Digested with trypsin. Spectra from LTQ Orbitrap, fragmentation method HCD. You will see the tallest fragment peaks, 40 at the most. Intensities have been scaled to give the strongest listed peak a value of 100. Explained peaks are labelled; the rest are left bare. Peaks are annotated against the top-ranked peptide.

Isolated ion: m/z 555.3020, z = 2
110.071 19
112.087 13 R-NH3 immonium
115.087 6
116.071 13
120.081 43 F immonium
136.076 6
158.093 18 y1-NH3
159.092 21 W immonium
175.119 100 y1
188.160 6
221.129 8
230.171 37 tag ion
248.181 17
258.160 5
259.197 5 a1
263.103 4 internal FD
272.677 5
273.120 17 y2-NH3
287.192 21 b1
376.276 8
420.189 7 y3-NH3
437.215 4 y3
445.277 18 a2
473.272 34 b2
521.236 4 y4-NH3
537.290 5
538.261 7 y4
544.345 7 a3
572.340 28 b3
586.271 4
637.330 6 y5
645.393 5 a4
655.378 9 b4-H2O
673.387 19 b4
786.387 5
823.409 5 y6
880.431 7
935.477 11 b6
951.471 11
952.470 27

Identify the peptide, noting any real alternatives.
[+229.1629]-GWVTFDR
Chance of being right: 99%

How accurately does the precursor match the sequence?
Since the calculated m/z is 555.3007, the error works out to +2.4 ppm.

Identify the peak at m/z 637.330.
Identity of m/z 637.330: y5 - the last 5 residues (VTFDR), charge 1+.